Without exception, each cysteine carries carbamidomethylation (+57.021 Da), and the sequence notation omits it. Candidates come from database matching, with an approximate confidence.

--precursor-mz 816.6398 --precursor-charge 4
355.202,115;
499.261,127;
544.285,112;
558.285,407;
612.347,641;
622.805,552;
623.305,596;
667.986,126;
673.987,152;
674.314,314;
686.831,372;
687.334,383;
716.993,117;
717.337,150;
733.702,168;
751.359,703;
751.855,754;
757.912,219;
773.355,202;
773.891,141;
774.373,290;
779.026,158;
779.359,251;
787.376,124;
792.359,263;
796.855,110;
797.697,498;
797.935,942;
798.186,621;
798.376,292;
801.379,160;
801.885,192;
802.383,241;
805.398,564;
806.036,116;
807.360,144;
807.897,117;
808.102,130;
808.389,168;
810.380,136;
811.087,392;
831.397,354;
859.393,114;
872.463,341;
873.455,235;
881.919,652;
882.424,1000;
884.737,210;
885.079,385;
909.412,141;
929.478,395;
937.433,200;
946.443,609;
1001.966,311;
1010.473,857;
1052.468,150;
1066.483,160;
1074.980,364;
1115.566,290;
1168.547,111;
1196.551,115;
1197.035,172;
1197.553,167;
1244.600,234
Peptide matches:
- RVAGDLPYGWEQETDENGQVFFVDHINK - fairly high, 90%
Modifications: none; Mass error: -0.6 ppm; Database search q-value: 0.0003; From protein: WW domain-containing oxidoreductase (Wwox, Q91WL8); Position in protein: 54-81; Taxon: Mus musculus; Observed mass: 3262.530 Da
Annotated peaks: y13^2 (773.89); y14^2 +D (831.40); y15^2 +T (881.92); y16^2 +E (946.44); y17^2 +Q (1010.47); y17^3 (673.99); y18^2 +E (1074.98); y18^3 (716.99); y19^3 +W (779.03); y22^3 +PYG (884.74); b5 (499.26); b6 +L (612.35); b7^2 +P (355.20); b8 +Y (872.46); b9 +G (929.48); b10 +W (1115.57); b10^2 (558.29); b11 +E (1244.60); b11^2 (622.81); b12^2 +Q (686.83); b13^2 +E (751.36); b14^2 +T (801.89); b15^2 +D (859.39); b21^2 (1196.55); y16-18^2 (937.43); y17-17^2 (1001.97); y18-17^2 (1066.48); b11^2 isotope (623.31); b12^2 isotope (687.33); b13^2 isotope (751.86); y19^3 isotope (779.36); b14^2 isotope (802.38); y15^2 isotope (882.42); y22^3 isotope (885.08)

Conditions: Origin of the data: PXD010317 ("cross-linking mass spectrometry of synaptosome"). In terms of species, the sample is from Mus musculus. Synaptosomes/microsomes isolated by sucrose-gradient centrifugation, cross-linked with 1 mM DSSO, reduced, alkylated, Lys-C/trypsin digested, SCX fractionated; C18 reversed-phase LC on Orbitrap with CID-MS2-MS3-ETD-MS2 acquisition. Recorded for this sample: run type: fraction series; strain: C57BL/6; material: hippocampus; extract: synaptosome fraction; treatment: DSSO cross-linking; fraction: SCX fraction 19. The digest was prepared with trypsin. Measured on LTQ Orbitrap Elite (CID).